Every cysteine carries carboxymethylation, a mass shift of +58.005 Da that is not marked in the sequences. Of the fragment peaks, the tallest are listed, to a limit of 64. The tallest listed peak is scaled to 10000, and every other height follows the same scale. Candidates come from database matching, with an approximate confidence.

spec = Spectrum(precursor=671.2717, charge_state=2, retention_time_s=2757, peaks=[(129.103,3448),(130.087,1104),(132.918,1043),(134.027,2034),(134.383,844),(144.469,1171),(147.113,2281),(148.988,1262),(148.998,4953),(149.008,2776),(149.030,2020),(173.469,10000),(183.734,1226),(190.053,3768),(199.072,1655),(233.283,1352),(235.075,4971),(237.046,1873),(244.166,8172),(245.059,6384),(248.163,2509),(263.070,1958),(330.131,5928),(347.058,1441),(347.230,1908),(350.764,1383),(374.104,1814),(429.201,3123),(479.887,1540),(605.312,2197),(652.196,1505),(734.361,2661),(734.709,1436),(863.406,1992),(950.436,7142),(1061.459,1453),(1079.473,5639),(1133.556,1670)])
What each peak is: 129.103 [y1-H2O] | 130.087 [y1-NH3] | 134.027 [a1] | 147.113 [y1] | 235.075 [a2] | 245.059 [b2-H2O] | 248.163 [y2] | 263.070 [b2] | 347.230 [y3] | 374.104 [b3-H2O] | 605.312 [y5] | 734.361 [y6] | 863.406 [y7] | 950.436 [y8] | 1061.459 [y9-H2O] | 1079.473 [y9]
Ranking:
#1 CTESEEEEVTK	0.99
Mods: only the fixed ones; Chemical formula: C52H84N12O27S; Calculated mass: 1340.5290 Da; Explained intensity: 45%; Bonds covered: 8 of 10; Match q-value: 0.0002; Order not shown by the fragments: C1-T2

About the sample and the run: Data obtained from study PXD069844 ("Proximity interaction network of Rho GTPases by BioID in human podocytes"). Sampled organism(s): Homo sapiens. Peptides were generated by digestion with trypsin. Instrument for these spectra: Orbitrap Fusion.